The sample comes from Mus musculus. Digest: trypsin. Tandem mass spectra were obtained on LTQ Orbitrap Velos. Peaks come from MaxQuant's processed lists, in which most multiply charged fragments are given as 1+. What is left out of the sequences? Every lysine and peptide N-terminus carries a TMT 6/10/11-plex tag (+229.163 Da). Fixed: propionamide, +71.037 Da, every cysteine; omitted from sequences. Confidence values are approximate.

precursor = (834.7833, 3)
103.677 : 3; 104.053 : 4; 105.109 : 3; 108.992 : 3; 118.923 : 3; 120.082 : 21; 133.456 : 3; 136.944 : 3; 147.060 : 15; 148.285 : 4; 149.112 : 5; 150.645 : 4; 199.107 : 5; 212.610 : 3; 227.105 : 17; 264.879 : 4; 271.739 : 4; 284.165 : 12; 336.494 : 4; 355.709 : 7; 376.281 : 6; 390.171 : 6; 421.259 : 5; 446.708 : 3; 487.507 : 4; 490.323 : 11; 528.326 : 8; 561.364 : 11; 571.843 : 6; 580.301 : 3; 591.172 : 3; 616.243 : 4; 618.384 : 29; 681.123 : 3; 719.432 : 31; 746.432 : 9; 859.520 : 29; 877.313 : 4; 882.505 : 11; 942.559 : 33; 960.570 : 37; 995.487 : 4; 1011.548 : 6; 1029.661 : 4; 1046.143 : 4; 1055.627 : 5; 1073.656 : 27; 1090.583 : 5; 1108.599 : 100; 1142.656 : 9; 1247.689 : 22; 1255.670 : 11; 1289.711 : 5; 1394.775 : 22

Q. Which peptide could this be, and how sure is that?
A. ITQSSLTICFPEYTGANK
ID confidence: 99%

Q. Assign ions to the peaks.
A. Imm-F = 120.082 | internal-PE = 227.105 | y1 = 376.281 | internal-PEY = 390.171 | y2 = 490.323 | y3 = 561.364 | y4 = 618.384 | y5 = 719.432 | b5 = 746.432 | b6 = 859.520 | y6 = 882.505 | b7-H2O = 942.559 | b7 = 960.570 | y7 = 1011.548 | b8 = 1073.656 | y8-H2O = 1090.583 | y8 = 1108.599 | y9 = 1255.670 | b10 = 1394.775

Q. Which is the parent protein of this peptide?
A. Guanine nucleotide-binding protein G(i) subunit alpha-2 (Gnai2, P08752), residues 279 to 296.

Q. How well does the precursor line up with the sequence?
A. Calculated m/z: 834.7820; error: +1.6 ppm.

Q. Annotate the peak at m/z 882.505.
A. Ion: y6. m/z: 882.505. Corresponds to the last 6 residues (YTGANK), charge 1+.

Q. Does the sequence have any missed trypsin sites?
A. No missed sites.